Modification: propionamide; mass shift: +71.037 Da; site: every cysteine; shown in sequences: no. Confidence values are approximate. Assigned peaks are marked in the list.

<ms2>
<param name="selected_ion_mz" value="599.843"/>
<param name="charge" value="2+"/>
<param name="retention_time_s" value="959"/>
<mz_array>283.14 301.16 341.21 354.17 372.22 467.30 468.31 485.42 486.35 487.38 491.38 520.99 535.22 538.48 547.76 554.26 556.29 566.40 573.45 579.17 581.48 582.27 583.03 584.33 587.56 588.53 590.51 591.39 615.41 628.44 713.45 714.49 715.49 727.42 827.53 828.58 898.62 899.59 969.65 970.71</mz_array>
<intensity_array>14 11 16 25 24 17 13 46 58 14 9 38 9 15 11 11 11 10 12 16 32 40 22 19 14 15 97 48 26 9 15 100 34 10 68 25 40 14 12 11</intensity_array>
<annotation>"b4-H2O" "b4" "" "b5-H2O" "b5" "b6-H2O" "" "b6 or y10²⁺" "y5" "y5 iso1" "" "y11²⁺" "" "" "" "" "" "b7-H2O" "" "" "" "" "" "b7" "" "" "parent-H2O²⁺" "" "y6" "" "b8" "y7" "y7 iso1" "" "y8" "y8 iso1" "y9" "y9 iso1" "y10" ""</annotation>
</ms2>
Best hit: SAAAAIVEPGKGK
Reliability: confident
PTMs: none; Formula: C52H91N15O17; Calculated mass: 1197.6717 Da; Bond coverage: 7 of 12; Order taken from the database: S1-A2, P9-K13

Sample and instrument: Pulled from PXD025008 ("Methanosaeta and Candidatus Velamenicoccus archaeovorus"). Sample details: run type: fraction series; organism: Methanosaeta and Candidatus Velamenicoccus archaeovorus (enrichment culture); material: cells; medium: methanogenic medium with limonene as carbon source; fraction: gel slice 10. The proteins underwent trypsin digestion. Instrument: LTQ Orbitrap Velos; fragmentation: CID. Fragment tolerance: 0.5 m/z.